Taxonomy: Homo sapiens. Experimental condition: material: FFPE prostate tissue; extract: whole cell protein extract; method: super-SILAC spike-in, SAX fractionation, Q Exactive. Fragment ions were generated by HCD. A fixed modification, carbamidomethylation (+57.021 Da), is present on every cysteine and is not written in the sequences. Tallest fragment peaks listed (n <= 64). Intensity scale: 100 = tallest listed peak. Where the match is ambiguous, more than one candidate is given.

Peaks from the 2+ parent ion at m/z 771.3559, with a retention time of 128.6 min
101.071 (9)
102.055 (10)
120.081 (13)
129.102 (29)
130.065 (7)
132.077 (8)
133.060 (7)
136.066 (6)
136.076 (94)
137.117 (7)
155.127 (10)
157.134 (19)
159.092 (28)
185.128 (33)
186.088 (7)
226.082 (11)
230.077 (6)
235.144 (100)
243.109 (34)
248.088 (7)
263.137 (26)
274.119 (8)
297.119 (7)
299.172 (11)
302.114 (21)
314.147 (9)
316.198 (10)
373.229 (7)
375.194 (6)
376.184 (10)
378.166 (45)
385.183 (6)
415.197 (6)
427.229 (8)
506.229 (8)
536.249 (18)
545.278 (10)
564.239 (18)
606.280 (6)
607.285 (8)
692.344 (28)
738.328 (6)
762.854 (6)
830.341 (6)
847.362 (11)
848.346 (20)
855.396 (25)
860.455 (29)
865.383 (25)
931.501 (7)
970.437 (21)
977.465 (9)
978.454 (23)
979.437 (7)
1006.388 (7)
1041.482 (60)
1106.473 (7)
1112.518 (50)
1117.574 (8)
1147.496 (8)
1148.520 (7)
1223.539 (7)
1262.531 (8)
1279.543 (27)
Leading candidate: YVDWIQ[+0.9840]ETMKNN [very likely] or YVDWIQETMKN[+0.9840]N [long shot]
Same sequence; the site is what is uncertain.
PTMs: deamidation on Q6
Formula: C68H100N16O23S
Mass error: +6.8 ppm
Intensity explained: 48%
Neutral mass: 1540.697 Da
Residues whose order the peaks leave open: Y1-V2, Q6-E7, K10-N11
Annotation, taking the likeliest candidate:
- 102.055: immonium E
- 133.060: y1
- 136.076: immonium Y
- 159.092: immonium W
- 230.077: y2-NH3
- 235.144: a2
- 263.137: b2
- 274.119: DW-CO internal
- 302.114: DW internal
- 375.194: y3
- 378.166: b3
- 415.197: DWI internal
- 506.229: y4
- 536.249: a4
- 564.239: b4
- 607.285: y5
- 847.362: y7-H2O
- 848.346: y7-NH3
- 865.383: y7
- 978.454: y8
- 1147.496: y9-NH3
- 1262.531: y10-NH3
- 1279.543: y10